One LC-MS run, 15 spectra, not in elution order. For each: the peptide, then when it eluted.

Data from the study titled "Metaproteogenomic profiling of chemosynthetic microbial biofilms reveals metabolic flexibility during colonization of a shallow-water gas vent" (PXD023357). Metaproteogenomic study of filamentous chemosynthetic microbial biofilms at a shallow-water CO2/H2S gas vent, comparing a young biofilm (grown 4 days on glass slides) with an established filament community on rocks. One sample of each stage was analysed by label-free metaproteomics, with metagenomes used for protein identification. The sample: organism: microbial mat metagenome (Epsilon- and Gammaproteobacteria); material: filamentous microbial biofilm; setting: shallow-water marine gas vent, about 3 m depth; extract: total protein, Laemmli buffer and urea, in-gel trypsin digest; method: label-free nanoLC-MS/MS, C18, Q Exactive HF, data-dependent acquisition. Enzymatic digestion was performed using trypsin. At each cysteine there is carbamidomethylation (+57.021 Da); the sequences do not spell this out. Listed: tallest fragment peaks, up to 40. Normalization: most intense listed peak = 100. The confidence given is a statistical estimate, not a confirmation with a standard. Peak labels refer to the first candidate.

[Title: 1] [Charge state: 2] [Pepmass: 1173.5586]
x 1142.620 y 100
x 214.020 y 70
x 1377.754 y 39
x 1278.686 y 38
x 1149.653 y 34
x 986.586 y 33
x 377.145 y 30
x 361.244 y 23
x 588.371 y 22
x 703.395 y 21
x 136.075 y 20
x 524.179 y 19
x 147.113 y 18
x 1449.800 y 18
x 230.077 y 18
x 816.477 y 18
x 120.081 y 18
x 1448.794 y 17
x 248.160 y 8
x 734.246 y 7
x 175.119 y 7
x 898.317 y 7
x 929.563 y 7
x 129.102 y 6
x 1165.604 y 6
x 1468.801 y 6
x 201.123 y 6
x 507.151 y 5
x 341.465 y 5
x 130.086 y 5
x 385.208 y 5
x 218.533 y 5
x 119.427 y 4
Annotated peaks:
| m/z | ion |
|---|---|
| 1377.754 | y(12) |
| 1278.686 | y(11) |
| 1149.653 | y(10) |
| 986.586 | y(9) |
| 377.145 | b(3) |
| 361.244 | y(3) |
| 588.371 | y(5) |
| 703.395 | y(6) |
| 136.075 | Imm-Y |
| 524.179 | b(4) |
| 147.113 | y(1) |
| 1449.800 | y(13) 13C |
| 230.077 | b(2) |
| 816.477 | y(7) |
| 120.081 | Imm-F |
| 1448.794 | y(13) |
| 248.160 | y(2) |
| 898.317 | b(8) |
| 929.563 | y(8) |
| 129.102 | y(1)-H2O |
| 507.151 | b(4)-NH3 |
| 130.086 | y(1)-NH3 |
Sequence: DNFM[Oxidation]SSAEAVEYGLIDQVLTK
Confidence in the match: 99%
Recorded at 155.9 min

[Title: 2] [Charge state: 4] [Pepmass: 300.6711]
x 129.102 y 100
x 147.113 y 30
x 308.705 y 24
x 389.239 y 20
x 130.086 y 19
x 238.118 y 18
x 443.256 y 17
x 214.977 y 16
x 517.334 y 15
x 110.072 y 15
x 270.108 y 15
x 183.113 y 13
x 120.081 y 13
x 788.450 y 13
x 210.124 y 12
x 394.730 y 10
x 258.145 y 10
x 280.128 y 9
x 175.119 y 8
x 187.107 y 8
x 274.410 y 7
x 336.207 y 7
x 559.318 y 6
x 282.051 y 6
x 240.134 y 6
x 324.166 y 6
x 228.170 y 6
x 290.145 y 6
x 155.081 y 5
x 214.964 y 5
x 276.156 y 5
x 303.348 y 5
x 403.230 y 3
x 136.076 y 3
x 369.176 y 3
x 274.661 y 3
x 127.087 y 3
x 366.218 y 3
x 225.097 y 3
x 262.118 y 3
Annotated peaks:
| m/z | ion |
|---|---|
| 129.102 | y(1)-H2O |
| 147.113 | y(1) |
| 308.705 | y(5)^2+ |
| 389.239 | y(3) |
| 130.086 | y(1)-NH3 |
| 443.256 | y(8)^2+ |
| 517.334 | y(4) |
| 270.108 | internal PGD |
| 788.450 | y(7) |
| 394.730 | y(7)^2+ |
| 258.145 | y(2)-H2O |
| 276.156 | y(2) |
| 369.176 | internal PGDV |
| 366.218 | y(6)^2+ |
Sequence: DAKPGDVKLEK
Confidence in the match: 99%
Recorded at 40.1 min

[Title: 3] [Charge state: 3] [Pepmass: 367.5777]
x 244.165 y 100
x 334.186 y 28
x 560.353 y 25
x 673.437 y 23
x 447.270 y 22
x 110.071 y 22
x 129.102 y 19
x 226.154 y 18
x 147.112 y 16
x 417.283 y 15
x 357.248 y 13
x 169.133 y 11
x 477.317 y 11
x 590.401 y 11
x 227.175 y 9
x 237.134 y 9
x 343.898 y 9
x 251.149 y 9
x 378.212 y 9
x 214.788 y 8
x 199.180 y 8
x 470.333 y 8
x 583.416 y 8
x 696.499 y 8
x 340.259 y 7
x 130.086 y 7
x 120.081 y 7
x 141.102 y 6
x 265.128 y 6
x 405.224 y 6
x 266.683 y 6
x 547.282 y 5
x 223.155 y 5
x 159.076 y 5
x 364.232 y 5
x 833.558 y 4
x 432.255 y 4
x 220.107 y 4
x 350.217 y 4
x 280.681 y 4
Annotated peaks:
| m/z | ion |
|---|---|
| 244.165 | y(2) |
| 560.353 | internal PIHVL |
| 673.437 | internal PIHVLI |
| 447.270 | internal PIHV |
| 110.071 | Imm-H |
| 129.102 | y(1)-H2O |
| 226.154 | y(2)-H2O |
| 147.112 | y(1) |
| 357.248 | y(3) |
| 343.898 | y(9)^3+ |
| 470.333 | y(4) |
| 583.416 | y(5) |
| 340.259 | internal LII |
| 130.086 | y(1)-NH3 |
| 141.102 | a(2) |
| 350.217 | internal IHV |
Sequence: APIHVLIIPK
Confidence in the match: 99%
Recorded at 108.2 min

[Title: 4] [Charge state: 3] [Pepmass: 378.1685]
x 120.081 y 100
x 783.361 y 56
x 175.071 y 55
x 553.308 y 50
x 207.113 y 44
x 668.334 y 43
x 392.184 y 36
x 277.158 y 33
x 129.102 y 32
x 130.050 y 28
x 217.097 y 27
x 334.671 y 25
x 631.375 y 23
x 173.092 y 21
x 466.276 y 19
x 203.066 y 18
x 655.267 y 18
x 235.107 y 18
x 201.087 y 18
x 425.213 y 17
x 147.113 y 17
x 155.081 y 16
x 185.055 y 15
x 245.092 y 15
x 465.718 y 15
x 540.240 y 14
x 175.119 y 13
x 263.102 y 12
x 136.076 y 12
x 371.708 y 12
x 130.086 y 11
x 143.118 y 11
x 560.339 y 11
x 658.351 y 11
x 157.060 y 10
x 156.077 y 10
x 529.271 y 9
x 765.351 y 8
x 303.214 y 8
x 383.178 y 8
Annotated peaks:
| m/z | ion |
|---|---|
| 120.081 | Imm-F |
| 783.361 | y(6) |
| 175.071 | a(2) |
| 553.308 | y(4) |
| 207.113 | internal SF-CO |
| 668.334 | y(5) |
| 392.184 | y(6)^2+ |
| 277.158 | y(4)^2+ |
| 129.102 | y(1)-H2O |
| 217.097 | internal SF-H2O |
| 334.671 | y(5)^2+ |
| 466.276 | y(3) |
| 203.066 | b(2) |
| 235.107 | internal SF |
| 147.113 | y(1) |
| 185.055 | b(2)-H2O |
| 465.718 | y(7)^2+ |
| 263.102 | internal FD |
| 136.076 | Imm-Y |
| 130.086 | y(1)-NH3 |
| 765.351 | y(6)-H2O |
| 303.214 | y(2) |
| 383.178 | y(6)-H2O^2+ |
Sequence: DSFDDSYRK
Confidence in the match: 99%
Recorded at 42.2 min

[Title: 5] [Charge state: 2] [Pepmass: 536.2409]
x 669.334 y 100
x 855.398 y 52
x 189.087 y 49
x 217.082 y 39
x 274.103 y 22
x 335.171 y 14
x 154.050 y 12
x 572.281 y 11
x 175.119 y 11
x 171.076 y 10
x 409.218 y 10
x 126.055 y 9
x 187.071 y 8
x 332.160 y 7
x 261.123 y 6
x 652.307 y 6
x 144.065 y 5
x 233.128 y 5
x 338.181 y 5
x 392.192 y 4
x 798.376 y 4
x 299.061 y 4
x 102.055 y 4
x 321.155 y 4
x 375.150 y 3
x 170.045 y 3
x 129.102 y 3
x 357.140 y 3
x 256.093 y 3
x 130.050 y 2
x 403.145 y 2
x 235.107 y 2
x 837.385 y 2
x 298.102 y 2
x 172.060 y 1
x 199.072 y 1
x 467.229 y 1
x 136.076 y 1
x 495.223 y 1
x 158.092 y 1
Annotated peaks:
| m/z | ion |
|---|---|
| 669.334 | y(5) |
| 855.398 | y(7) |
| 189.087 | a(2) |
| 217.082 | b(2) |
| 274.103 | b(3) |
| 335.171 | y(5)^2+ |
| 572.281 | y(4) |
| 175.119 | y(1) |
| 409.218 | y(3) |
| 187.071 | internal EG |
| 332.160 | internal PYA |
| 261.123 | internal PY |
| 652.307 | y(5)-NH3 |
| 233.128 | internal PY-CO |
| 338.181 | y(2) |
| 392.192 | y(3)-NH3 |
| 798.376 | y(6) |
| 102.055 | Imm-E |
| 321.155 | y(2)-NH3 |
| 375.150 | a(4) |
| 256.093 | b(3)-H2O |
| 403.145 | b(4) |
| 235.107 | internal YA |
| 837.385 | y(7)-H2O |
| 199.072 | b(2)-H2O |
| 136.076 | Imm-Y |
| 495.223 | internal PYAY |
| 158.092 | y(1)-NH3 |
Sequence: SEGEPYAYR
Confidence in the match: 99%
Recorded at 48.8 min

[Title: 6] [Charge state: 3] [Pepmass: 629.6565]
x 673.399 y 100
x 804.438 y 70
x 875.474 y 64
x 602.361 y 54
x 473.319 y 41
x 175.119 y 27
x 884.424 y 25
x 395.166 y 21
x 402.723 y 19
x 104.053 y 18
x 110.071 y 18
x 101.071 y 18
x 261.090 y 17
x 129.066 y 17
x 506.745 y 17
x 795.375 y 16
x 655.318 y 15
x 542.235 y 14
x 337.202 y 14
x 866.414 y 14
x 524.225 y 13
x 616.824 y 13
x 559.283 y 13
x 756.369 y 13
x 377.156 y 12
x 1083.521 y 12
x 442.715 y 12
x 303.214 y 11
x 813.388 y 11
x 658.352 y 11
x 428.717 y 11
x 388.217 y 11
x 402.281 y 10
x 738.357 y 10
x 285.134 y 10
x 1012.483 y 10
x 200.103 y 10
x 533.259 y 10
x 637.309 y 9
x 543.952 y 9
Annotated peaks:
| m/z | ion |
|---|---|
| 673.399 | y(6) |
| 804.438 | y(7) |
| 875.474 | y(8) |
| 602.361 | y(5) |
| 473.319 | y(4) |
| 175.119 | y(1) |
| 884.424 | b(8) |
| 395.166 | b(3) |
| 402.723 | y(7)^2+ |
| 104.053 | Imm-M |
| 110.071 | Imm-H |
| 101.071 | Imm-Q |
| 129.066 | internal GA |
| 506.745 | b(9)^2+ |
| 795.375 | b(7)-H2O |
| 655.318 | b(5) |
| 542.235 | b(4) |
| 337.202 | y(6)^2+ |
| 866.414 | b(8)-H2O |
| 524.225 | b(4)-H2O |
| 616.824 | y(12)^2+ |
| 756.369 | b(6) |
| 377.156 | b(3)-H2O |
| 1083.521 | b(10) |
| 442.715 | b(8)^2+ |
| 303.214 | y(2) |
| 813.388 | b(7) |
| 402.281 | y(3) |
| 738.357 | b(6)-H2O |
| 285.134 | internal HF |
| 1012.483 | b(9) |
| 200.103 | internal AQ |
| 533.259 | b(10)-H2O^2+ |
| 637.309 | b(5)-H2O |
| 543.952 | y(15)^3+ |
Sequence: EQHFITGAQAMAEAVKR
Confidence in the match: 99%
Recorded at 95.5 min

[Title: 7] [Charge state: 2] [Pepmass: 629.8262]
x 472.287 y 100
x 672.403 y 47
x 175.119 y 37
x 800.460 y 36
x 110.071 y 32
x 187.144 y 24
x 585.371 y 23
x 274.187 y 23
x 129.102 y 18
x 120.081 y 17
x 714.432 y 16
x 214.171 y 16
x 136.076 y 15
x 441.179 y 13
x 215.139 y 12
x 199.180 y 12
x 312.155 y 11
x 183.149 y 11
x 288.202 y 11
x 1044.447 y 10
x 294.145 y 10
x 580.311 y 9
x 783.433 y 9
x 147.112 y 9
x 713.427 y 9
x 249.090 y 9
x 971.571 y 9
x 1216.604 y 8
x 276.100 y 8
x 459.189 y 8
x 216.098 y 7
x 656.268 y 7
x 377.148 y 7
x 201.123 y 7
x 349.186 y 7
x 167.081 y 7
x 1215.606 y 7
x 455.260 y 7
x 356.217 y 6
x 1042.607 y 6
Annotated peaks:
| m/z | ion |
|---|---|
| 472.287 | y(4) |
| 672.403 | y(6) |
| 175.119 | y(1) |
| 800.460 | y(7) |
| 585.371 | y(5) |
| 441.179 | b(4)-H2O |
| 312.155 | b(3) |
| 288.202 | y(2) |
| 294.145 | b(3)-H2O |
| 783.433 | y(7)-NH3 |
| 249.090 | internal TM[Oxidation] |
| 276.100 | internal M[Oxidation]Q |
| 459.189 | b(4) |
| 216.098 | internal QS |
| 656.268 | b(6)-H2O |
| 377.148 | internal TM[Oxidation]Q |
| 201.123 | internal VT |
| 455.260 | y(4)-NH3 |
Sequence: [Gln->pyro-Glu]-QVTM[Oxidation]QSLPSIR
Confidence in the match: 99%
Recorded at 104.1 min

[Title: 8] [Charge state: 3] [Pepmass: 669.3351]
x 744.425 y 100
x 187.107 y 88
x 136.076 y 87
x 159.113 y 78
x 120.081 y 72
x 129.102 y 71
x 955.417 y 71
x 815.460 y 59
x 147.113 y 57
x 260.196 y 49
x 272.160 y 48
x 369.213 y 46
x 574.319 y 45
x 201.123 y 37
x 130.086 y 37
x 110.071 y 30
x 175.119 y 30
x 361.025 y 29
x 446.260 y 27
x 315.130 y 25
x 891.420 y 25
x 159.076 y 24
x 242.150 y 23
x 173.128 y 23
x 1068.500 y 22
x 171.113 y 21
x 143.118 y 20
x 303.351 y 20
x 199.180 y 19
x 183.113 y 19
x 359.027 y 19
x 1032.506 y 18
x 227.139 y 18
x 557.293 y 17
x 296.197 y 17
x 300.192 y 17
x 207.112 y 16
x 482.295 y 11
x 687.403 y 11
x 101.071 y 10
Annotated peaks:
| m/z | ion |
|---|---|
| 744.425 | y(7) |
| 187.107 | b(2) |
| 159.113 | a(2) |
| 129.102 | y(1)-H2O |
| 815.460 | y(8) |
| 147.113 | y(1) |
| 260.196 | y(2) |
| 272.160 | internal SIA |
| 369.213 | b(4)-H2O |
| 574.319 | y(5) |
| 201.123 | internal LS |
| 130.086 | y(1)-NH3 |
| 446.260 | y(4) |
| 315.130 | internal QAD |
| 242.150 | internal IQ |
| 173.128 | internal LS-CO |
| 171.113 | internal GI |
| 143.118 | internal GI-CO |
| 183.113 | internal LS-H2O |
| 1032.506 | y(10) |
| 557.293 | y(5)-NH3 |
| 300.192 | b(3) |
| 482.295 | b(5)-H2O |
| 687.403 | y(6) |
| 101.071 | Imm-Q |
Sequence: SVLSIAGSDSGGCAGIQADIK
Confidence in the match: 99%
Recorded at 120.0 min

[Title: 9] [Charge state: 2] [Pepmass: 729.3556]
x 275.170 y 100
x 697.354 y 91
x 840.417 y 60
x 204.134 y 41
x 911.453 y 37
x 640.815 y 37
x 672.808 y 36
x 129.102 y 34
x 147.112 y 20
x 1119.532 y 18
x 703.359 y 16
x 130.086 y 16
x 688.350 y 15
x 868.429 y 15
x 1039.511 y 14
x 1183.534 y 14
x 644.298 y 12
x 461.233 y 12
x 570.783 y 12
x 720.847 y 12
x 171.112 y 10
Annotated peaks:
| m/z | ion |
|---|---|
| 275.170 | y(3) |
| 697.354 | parent-CH4SO^2+ |
| 840.417 | y(8) |
| 204.134 | y(2) |
| 911.453 | y(9) |
| 640.815 | y(13)-CH4SO^2+ |
| 672.808 | y(13)^2+ |
| 129.102 | y(1)-H2O |
| 147.112 | y(1) |
| 1119.532 | b(11)-CH4SO |
| 703.359 | y(7) |
| 130.086 | y(1)-NH3 |
| 868.429 | b(8) |
| 1039.511 | y(10) |
| 1183.534 | b(11) |
| 644.298 | y(12)^2+ |
| 461.233 | y(5) |
| 570.783 | y(11)^2+ |
| 171.112 | b(2) |
Sequence: IGM[Oxidation]TQAHLEADAGK
Confidence in the match: 99%
Recorded at 45.1 min

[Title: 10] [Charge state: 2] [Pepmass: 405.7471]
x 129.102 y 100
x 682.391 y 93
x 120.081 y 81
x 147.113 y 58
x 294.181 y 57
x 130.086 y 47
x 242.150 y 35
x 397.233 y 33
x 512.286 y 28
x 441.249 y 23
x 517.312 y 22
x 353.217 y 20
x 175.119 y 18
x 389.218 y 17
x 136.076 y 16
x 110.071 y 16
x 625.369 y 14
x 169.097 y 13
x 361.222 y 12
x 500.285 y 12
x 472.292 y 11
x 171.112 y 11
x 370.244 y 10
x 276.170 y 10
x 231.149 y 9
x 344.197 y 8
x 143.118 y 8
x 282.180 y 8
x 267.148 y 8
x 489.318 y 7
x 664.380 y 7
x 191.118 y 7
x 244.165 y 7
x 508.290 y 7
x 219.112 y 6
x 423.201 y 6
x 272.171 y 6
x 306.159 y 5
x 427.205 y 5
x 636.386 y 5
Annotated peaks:
| m/z | ion |
|---|---|
| 129.102 | y(1)-H2O |
| 682.391 | y(6) |
| 120.081 | Imm-F |
| 147.113 | y(1) |
| 294.181 | y(2) |
| 130.086 | y(1)-NH3 |
| 242.150 | internal GIA |
| 397.233 | parent-NH3^2+ |
| 512.286 | y(4) |
| 441.249 | y(3) |
| 517.312 | b(5) |
| 353.217 | b(4)-NH3 |
| 389.218 | internal GIAF |
| 625.369 | y(5) |
| 169.097 | b(2)-NH3 |
| 500.285 | b(5)-NH3 |
| 171.112 | internal GI |
| 370.244 | b(4) |
| 276.170 | y(2)-H2O |
| 143.118 | internal GI-CO |
| 282.180 | b(3)-NH3 |
| 489.318 | a(5) |
| 664.380 | b(6) |
| 191.118 | internal AF-CO |
| 219.112 | internal AF |
| 636.386 | a(6) |
Sequence: KGIAFFK
Confidence in the match: 99%
Recorded at 80.6 min

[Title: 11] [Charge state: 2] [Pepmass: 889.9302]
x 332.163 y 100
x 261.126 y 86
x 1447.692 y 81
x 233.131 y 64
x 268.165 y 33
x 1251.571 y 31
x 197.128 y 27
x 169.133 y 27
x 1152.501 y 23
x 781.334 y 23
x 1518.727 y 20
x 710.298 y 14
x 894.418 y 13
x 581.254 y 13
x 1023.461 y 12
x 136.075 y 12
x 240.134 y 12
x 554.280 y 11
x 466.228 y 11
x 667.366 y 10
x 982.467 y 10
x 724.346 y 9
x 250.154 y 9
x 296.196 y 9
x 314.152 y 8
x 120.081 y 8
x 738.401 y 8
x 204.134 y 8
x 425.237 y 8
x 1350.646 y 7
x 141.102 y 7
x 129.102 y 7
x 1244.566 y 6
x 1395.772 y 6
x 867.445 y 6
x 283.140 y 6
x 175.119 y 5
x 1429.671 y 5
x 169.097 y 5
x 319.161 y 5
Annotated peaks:
| m/z | ion |
|---|---|
| 332.163 | b(3) |
| 261.126 | b(2) |
| 1447.692 | y(13) |
| 233.131 | a(2) |
| 268.165 | b(3)-CH4SO |
| 1251.571 | y(11) |
| 197.128 | b(2)-CH4SO |
| 1152.501 | y(10) |
| 781.334 | y(7) |
| 1518.727 | y(14) |
| 710.298 | y(6) |
| 894.418 | y(8) |
| 581.254 | y(5) |
| 1023.461 | y(9) |
| 554.280 | internal PVVEE |
| 466.228 | y(4) |
| 667.366 | internal PVVEEL |
| 724.346 | y(13)^2+ |
| 296.196 | internal PVV |
| 314.152 | b(3)-H2O |
| 120.081 | Imm-F |
| 204.134 | y(2) |
| 425.237 | internal PVVE |
| 1350.646 | y(12) |
| 141.102 | internal AP-CO |
| 129.102 | y(1)-H2O |
| 1429.671 | y(13)-H2O |
| 169.097 | internal AP |
| 319.161 | y(3) |
Sequence: M[Oxidation]IAPVVEELAEDFDGK
Confidence in the match: 99%
Recorded at 150.2 min

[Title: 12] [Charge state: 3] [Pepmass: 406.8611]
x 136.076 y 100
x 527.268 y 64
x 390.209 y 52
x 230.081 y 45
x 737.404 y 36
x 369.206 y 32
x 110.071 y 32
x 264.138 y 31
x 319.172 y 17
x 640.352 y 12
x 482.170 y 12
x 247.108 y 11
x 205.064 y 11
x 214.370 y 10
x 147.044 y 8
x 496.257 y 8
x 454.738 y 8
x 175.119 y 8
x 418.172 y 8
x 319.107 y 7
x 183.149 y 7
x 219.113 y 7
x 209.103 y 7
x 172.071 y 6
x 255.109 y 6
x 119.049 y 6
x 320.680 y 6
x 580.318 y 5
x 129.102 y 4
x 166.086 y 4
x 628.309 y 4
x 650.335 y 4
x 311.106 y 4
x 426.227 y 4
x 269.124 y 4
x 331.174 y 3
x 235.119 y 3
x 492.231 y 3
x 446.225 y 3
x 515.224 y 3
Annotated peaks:
| m/z | ion |
|---|---|
| 136.076 | Imm-Y |
| 527.268 | y(5) |
| 390.209 | y(4) |
| 737.404 | y(7) |
| 369.206 | y(7)^2+ |
| 110.071 | Imm-H |
| 264.138 | y(5)^2+ |
| 319.172 | y(3) |
| 640.352 | y(6) |
| 482.170 | b(4) |
| 247.108 | b(2)-CH4SO |
| 205.064 | internal M[Oxidation]G |
| 454.738 | y(9)^2+ |
| 175.119 | y(1) |
| 418.172 | b(4)-CH4SO |
| 319.107 | internal M[Oxidation]GN |
| 209.103 | internal HA |
| 172.071 | internal GN |
| 320.680 | y(6)^2+ |
| 628.309 | b(6)-CH4SO |
| 311.106 | b(2) |
| 426.227 | y(8)^2+ |
| 269.124 | internal GNP |
| 446.225 | y(9)-NH3^2+ |
| 515.224 | b(5)-CH4SO |
Sequence: YM[Oxidation]GNPLHAGSR
Confidence in the match: 99%
Recorded at 44.0 min

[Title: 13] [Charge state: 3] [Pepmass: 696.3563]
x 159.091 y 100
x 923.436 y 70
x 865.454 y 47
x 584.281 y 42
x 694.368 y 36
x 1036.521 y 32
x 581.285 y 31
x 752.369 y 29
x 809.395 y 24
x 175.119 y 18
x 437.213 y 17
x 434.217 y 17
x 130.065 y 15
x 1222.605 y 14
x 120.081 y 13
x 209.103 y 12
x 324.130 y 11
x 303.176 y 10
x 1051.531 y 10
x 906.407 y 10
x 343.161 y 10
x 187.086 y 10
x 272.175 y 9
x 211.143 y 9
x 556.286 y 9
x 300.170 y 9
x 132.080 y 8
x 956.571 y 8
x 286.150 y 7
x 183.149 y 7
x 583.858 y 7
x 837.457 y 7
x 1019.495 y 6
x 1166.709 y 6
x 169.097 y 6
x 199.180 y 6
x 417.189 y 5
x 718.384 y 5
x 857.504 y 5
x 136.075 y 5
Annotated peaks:
| m/z | ion |
|---|---|
| 159.091 | Imm-W |
| 923.436 | y(7) |
| 865.454 | b(8) |
| 584.281 | b(5) |
| 694.368 | y(5) |
| 1036.521 | y(8) |
| 581.285 | y(4) |
| 752.369 | b(7) |
| 809.395 | y(6) |
| 175.119 | y(1) |
| 437.213 | b(4) |
| 434.217 | y(3) |
| 1222.605 | y(9) |
| 120.081 | Imm-F |
| 209.103 | b(2) |
| 324.130 | b(3) |
| 303.176 | y(2) |
| 1051.531 | b(9) |
| 906.407 | y(7)-NH3 |
| 343.161 | internal LND |
| 272.175 | internal LW-CO |
| 556.286 | a(5) |
| 300.170 | internal LW |
| 286.150 | y(2)-NH3 |
| 837.457 | a(8) |
| 1019.495 | y(8)-NH3 |
| 169.097 | internal PA |
| 417.189 | y(3)-NH3 |
Sequence: AHDLFPALWLNDLFMQR
Confidence in the match: 99%
Recorded at 163.2 min

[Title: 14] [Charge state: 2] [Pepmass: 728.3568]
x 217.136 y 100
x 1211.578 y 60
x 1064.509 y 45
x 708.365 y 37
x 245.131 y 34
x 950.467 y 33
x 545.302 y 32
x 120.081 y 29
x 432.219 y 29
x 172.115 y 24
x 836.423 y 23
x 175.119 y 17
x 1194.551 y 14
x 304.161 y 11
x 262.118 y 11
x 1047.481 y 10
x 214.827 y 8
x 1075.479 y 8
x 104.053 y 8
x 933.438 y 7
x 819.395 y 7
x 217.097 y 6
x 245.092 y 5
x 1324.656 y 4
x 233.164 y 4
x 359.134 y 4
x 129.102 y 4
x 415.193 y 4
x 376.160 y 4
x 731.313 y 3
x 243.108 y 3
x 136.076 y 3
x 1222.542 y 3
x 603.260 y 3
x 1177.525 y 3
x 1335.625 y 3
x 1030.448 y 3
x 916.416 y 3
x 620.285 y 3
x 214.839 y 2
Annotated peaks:
| m/z | ion |
|---|---|
| 217.136 | a(2) |
| 1211.578 | y(9) |
| 1064.509 | y(8) |
| 708.365 | y(5) |
| 245.131 | b(2) |
| 950.467 | y(7) |
| 545.302 | y(4) |
| 120.081 | Imm-F |
| 432.219 | y(3) |
| 836.423 | y(6) |
| 175.119 | y(1) |
| 1194.551 | y(9)-NH3 |
| 304.161 | y(2) |
| 262.118 | internal FN |
| 1047.481 | y(8)-NH3 |
| 104.053 | Imm-M |
| 933.438 | y(7)-NH3 |
| 819.395 | y(6)-NH3 |
| 1324.656 | y(10) |
| 415.193 | y(3)-NH3 |
| 376.160 | internal FNN |
| 731.313 | b(6)-NH3 |
| 243.108 | internal NQ |
| 136.076 | Imm-Y |
| 603.260 | b(5)-NH3 |
| 620.285 | b(5) |
Sequence: MIFNNQYIQER
Confidence in the match: 99%
Recorded at 103.9 min

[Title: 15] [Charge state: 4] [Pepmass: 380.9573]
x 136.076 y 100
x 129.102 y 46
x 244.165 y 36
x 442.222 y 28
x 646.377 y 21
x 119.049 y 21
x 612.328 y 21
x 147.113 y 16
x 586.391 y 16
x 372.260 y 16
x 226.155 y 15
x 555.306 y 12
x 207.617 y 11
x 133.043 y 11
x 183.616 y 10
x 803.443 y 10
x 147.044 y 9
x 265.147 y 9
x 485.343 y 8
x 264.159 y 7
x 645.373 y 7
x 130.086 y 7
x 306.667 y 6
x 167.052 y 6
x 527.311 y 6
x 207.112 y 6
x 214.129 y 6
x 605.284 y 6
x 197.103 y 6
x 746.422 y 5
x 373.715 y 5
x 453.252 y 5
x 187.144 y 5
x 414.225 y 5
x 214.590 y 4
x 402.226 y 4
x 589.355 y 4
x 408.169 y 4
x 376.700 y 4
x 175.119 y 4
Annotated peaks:
| m/z | ion |
|---|---|
| 136.076 | Imm-Y |
| 129.102 | y(1)-H2O |
| 244.165 | y(2) |
| 442.222 | internal GRPM |
| 147.113 | y(1) |
| 586.391 | y(5) |
| 372.260 | y(3) |
| 226.155 | y(2)-H2O |
| 133.043 | Imm-C(cam) |
| 803.443 | y(7) |
| 485.343 | y(4) |
| 130.086 | y(1)-NH3 |
| 214.129 | internal GR |
| 605.284 | b(5) |
| 746.422 | y(6) |
| 373.715 | y(6)^2+ |
| 453.252 | y(12)^3+ |
| 402.226 | y(7)^2+ |
| 376.700 | parent-NH3^4+ |
Sequence: YGRPMLGCTIKPK
Confidence in the match: 99%
Recorded at 58.5 min